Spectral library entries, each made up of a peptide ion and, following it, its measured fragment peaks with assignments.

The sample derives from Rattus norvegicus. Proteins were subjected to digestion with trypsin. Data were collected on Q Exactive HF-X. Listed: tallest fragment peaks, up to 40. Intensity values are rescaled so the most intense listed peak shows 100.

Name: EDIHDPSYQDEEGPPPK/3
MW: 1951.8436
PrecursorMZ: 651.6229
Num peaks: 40
217.080 15 a2
223.150 16
225.100 14
227.070 15 b2-18
241.080 14
244.090 15
244.170 46 y2
245.080 20 b2
251.150 21 internal-IH
253.090 27
304.160 36 y6-17^2+
341.220 67 y3
366.180 16 internal-DIH
377.150 21
395.170 25
438.270 52 y4
495.220 17 b4
495.290 68 y5
514.740 36
523.750 61
546.290 20
592.230 61 b5-18
610.240 53 b5
624.330 36 y6
634.790 29
642.390 17
643.290 70
675.330 18
753.380 31 y7
758.310 38 b13^2+
776.320 49 b7-18
794.340 27 b7
795.330 16
822.400 45
868.400 85 y8
909.430 100
979.430 39 y9-17
996.460 19 y9
1046.500 34
1047.490 17
Probability: 99%

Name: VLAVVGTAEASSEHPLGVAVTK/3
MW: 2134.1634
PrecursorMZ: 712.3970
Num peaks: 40
201.090 10
212.100 11
213.160 89 b2
216.100 22
248.160 33 y2
249.160 12
270.180 14 internal-AVV
277.150 10
284.200 100 b3
347.230 11 y3
355.270 26 a4
361.150 19
379.160 33
383.260 30 b4
418.270 21 y4
462.240 36
472.290 23
574.350 14 y6
648.350 12 y13^2+
649.330 15
688.330 12
748.390 12 y15^2+
784.490 56 y8
785.380 77
798.900 10 y16^2+
818.420 11 y17-18^2+
818.920 14 y17-17^2+
827.430 33 y17^2+
828.420 10
870.360 13
876.960 20 y18^2+
878.440 16
880.440 10
921.560 17 y9
932.460 32
1137.620 11 y11
1224.660 23 y12
1295.700 18 y13
1297.650 13
1406.680 10
Probability: 99%

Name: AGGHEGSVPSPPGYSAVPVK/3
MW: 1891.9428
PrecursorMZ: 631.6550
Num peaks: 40
200.140 9
201.120 10
217.080 11
246.180 12 y2
249.160 8
295.150 10 a4
312.150 21
323.150 16 b4
343.230 62 y3
452.190 23 b5
458.200 9
459.260 30 y9^2+
476.220 13
507.780 100 y10^2+
508.290 55
509.210 14 b6
575.280 24 internal-PGYSAV
576.300 10
578.230 30 b7-18
587.350 17
596.240 24 b7
644.340 13
649.310 10
667.310 15
672.340 46
673.330 19
677.300 59 b8-18
693.350 9
695.310 70 b8
702.380 12
817.420 9
818.410 8
820.450 16 y8
835.430 19
861.380 31 b10-18
868.460 9
879.400 19 b10
917.510 58 y9
934.500 11
1014.560 12 y10
Probability: 99%

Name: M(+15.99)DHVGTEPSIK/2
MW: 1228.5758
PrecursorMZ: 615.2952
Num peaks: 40
209.140 15
213.160 11
213.450 15
218.150 11
237.130 15
260.200 26 y2
280.160 9
286.140 13
289.190 16
318.120 18
336.130 33 b3-64
347.230 15 y3
382.120 19 b3-18
400.130 50 b3
435.200 17 b4-64
444.280 100 y4
445.290 16
471.200 39 a4
484.270 36 y9^2+
484.760 22
489.270 15
499.200 27 b4
524.250 10
583.300 38 p-64^2+
583.790 18
606.290 11 p-18^2+
639.260 12 b6-18
675.330 18
722.310 18 b7-64
731.390 99 y7
768.300 22 b7-18
786.310 48 b7
804.370 13
830.460 43 y8
875.410 27
888.380 12
952.390 25 b9-18
967.520 10 y9
970.390 20 b9
1003.470 12
Probability: 99%